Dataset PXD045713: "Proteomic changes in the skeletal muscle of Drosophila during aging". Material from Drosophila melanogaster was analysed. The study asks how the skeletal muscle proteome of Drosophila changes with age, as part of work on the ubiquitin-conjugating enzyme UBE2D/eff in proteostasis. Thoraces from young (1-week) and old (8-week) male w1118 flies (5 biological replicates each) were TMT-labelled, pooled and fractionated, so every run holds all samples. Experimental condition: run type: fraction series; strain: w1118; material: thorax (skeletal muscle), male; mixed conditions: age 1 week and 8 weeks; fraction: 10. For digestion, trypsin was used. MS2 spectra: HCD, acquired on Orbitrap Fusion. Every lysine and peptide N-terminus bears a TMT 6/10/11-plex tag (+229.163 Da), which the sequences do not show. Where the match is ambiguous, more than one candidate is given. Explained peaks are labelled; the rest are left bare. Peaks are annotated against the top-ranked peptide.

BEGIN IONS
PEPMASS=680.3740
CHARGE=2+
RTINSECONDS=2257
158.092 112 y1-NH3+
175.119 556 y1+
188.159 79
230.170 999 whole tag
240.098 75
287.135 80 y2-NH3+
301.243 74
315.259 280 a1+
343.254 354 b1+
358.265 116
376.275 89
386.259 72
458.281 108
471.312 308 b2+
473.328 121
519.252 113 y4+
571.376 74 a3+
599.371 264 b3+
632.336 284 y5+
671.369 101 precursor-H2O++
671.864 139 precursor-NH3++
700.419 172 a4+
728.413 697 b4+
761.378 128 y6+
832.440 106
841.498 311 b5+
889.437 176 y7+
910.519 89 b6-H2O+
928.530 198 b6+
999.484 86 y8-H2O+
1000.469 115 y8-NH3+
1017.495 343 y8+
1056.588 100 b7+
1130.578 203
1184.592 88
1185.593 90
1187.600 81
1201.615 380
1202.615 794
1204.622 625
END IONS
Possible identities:
1. LQQELSQER (prob. 99%)
PTMs: only the fixed ones; Molecular formula: C54[13C]4H99N16[15N]O20; Monoisotopic mass: 1358.7357 Da; Matched intensity: 66%; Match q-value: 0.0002; Species: Drosophila melanogaster; Order taken from the database: none